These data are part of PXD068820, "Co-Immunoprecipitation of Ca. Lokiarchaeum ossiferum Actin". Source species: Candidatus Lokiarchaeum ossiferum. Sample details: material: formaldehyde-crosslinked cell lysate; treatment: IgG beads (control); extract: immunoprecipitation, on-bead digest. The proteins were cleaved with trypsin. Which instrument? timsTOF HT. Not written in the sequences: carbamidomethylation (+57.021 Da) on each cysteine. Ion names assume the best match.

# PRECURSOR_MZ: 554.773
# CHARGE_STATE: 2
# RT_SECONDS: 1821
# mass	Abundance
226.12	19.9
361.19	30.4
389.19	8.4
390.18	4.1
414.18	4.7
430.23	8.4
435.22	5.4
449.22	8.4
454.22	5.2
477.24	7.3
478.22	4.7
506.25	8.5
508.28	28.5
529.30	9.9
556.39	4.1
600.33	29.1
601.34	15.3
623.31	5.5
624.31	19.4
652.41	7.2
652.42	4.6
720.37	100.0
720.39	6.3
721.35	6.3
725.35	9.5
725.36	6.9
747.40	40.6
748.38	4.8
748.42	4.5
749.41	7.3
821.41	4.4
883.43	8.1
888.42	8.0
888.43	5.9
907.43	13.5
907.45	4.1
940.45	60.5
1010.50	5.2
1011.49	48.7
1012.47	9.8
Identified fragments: 226.12 = b3; 361.19 = a4; 389.19 = b4; 506.25 = y9²⁺; 508.28 = y4; 623.31 = y5; 720.37 = y6; 883.43 = y7; 940.45 = y8; 1011.49 = y9
Peptide call: PAGYPDGIYR
Certainty: 99%
Alternative assignments: n/a
PTMs: none; Formula: C51H73N13O15; Calculated monoisotopic mass: 1107.5349 Da; Explained intensity: 54%; Bond coverage: 6 of 9; Protein: F420-non-reducing hydrogenase vhc subunit A (NEF87_001639, A0ABY6HPB6); Species: Candidatus Lokiarchaeum; Neutral mass: 1107.531 Da